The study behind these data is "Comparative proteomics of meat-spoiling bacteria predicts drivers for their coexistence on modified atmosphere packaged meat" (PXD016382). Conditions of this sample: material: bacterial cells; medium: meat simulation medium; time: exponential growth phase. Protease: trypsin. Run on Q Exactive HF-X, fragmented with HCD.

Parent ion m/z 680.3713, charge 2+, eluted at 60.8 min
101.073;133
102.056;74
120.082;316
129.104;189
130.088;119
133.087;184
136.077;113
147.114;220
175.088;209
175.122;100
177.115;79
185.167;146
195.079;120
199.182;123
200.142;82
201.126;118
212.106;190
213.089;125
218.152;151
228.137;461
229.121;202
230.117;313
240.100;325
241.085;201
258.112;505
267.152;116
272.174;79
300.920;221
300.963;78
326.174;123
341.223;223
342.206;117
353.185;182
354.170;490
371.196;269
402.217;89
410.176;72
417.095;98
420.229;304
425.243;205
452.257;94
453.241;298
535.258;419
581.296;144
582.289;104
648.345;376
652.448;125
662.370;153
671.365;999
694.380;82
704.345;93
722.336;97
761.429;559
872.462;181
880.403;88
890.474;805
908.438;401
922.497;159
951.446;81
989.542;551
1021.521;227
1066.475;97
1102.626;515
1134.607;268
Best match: QELVELLDW(ox)AK (prob. 0.90)
Mods: oxidation on W9; Theoretical neutral mass: 1358.7082 Da; Backbone bonds with an ion: 9 of 10; Neutral mass: 1358.728 Da
Annotated peaks: 147.114 y1+ | 218.152 y2+ | 420.229 y3+ | 535.258 y4+ | 648.345 y5+ | 761.429 y6+ | 890.474 y7+ | 989.542 y8+ | 1102.626 y9+ | 258.112 b2+ | 371.196 b3+ | 129.104 y1-H2O+ | 130.088 y1-NH3+ | 200.142 y2-H2O+ | 201.126 y2-NH3+ | 402.217 y3-H2O+ | 872.462 y7-H2O+ | 240.100 b2-H2O+ | 241.085 b2-NH3+ | 353.185 b3-H2O+ | 354.170 b3-NH3+ | 452.257 b4-H2O+ | 453.241 b4-NH3+ | 581.296 b5-H2O+ | 582.289 b5-NH3+ | 694.380 b6-H2O+ | 922.497 b8-H2O+ | 101.073 a1+ | 230.117 a2+ | 671.365 prec-H2O++ | 229.121 internal VE | 342.206 internal ELV | 102.056 Imm-E